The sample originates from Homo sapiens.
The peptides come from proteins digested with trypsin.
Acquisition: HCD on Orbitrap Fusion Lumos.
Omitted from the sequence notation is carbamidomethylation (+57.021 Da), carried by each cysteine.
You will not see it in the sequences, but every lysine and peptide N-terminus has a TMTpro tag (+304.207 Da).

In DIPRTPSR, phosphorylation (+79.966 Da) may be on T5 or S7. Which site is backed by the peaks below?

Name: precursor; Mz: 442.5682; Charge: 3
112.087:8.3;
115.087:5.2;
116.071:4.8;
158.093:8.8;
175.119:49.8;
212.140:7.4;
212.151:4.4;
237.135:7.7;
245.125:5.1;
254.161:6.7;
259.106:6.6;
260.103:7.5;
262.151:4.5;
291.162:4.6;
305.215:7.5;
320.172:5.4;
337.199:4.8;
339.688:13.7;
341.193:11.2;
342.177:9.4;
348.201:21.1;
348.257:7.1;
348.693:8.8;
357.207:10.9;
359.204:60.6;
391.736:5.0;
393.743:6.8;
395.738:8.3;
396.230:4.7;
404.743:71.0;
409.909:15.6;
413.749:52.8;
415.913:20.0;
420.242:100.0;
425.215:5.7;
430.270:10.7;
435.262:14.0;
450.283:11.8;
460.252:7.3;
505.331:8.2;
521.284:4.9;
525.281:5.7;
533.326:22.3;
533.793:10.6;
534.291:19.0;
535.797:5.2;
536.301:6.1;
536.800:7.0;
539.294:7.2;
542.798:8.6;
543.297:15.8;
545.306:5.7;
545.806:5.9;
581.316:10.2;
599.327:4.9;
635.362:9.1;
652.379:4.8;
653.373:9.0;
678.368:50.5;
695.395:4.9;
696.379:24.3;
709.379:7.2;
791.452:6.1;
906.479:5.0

The position is T5, as in DIPRT[+79.9663]PSR. Modification at T5 explains y2 at 262.151 and y3 at 359.204; modification at S7 does not.

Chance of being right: 99%
Identified fragments: 420.242: b1 | 404.743: y7-H3PO4^2 | 359.204: y3 | 175.119: y1 | 533.326: b2 | 348.201: y6-H3PO4^2 | 409.909: parent-H3PO4^3 | 435.262: b5-H3PO4^2 | 341.193: y3-H2O | 342.177: y3-NH3 | 158.093: y1-NH3 | 112.087: immonium R-NH3 | 505.331: a2 | 305.215: tag ion | 393.743: b4^2 | 254.161: int PR | 245.125: y2-NH3 | 695.395: y6-H3PO4 | 262.151: y2